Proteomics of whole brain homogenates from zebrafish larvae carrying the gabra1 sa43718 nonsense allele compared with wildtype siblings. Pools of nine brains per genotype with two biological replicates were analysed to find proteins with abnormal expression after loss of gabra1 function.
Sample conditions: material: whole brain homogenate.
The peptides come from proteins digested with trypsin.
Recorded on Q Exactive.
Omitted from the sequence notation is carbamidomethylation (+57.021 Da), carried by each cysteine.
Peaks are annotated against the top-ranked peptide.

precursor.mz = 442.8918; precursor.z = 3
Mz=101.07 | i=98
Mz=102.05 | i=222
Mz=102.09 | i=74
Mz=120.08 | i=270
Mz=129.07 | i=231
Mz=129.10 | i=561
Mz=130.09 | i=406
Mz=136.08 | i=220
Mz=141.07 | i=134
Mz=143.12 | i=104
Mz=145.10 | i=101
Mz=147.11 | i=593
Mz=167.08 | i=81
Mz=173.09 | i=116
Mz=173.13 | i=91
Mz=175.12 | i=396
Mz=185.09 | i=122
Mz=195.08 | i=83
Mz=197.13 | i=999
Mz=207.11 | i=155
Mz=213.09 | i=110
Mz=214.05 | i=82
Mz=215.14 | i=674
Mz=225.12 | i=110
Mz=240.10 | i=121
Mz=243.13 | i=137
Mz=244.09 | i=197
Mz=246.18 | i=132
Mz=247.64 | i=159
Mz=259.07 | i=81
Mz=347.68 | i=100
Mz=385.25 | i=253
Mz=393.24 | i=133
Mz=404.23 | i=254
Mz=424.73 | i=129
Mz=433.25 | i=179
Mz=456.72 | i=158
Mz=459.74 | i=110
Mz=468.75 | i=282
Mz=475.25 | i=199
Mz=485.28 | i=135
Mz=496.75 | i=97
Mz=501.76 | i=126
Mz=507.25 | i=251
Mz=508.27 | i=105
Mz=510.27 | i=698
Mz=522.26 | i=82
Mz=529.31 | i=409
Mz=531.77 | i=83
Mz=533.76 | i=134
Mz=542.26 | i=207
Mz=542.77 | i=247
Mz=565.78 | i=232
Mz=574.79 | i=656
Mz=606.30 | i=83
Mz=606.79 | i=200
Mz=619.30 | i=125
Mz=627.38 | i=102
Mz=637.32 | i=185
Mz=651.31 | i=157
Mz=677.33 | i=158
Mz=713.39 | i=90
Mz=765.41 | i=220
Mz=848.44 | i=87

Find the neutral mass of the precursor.
Neutral mass = 3 × (m/z − 1.00728) = 1325.654 Da.

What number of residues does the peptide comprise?
Residues: 11.

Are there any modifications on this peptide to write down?
Yes. Present: oxidation on M5.

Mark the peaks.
{"147.11": "y1 +K", "246.18": "y2 +V", "393.24": "y3 +F", "197.13": "y3++", "508.27": "y4 +D", "637.32": "y5 +E", "765.41": "y6 +K", "456.72": "y7++ +M[Oxidation]", "507.25": "y8++ +T", "542.77": "y9++ +A", "243.13": "b2 +EL", "129.10": "y1-H2O", "130.09": "y1-NH3", "619.30": "y5-H2O", "848.44": "y7-CH4SO", "424.73": "y7-CH4SO++", "475.25": "y8-CH4SO++", "533.76": "y9-H2O++", "225.12": "b2-H2O", "102.05": "a1", "215.14": "a2", "120.08": "Imm-F"}

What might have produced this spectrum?
ELATM[Oxidation]KEDFVK
Probability correct: 0.99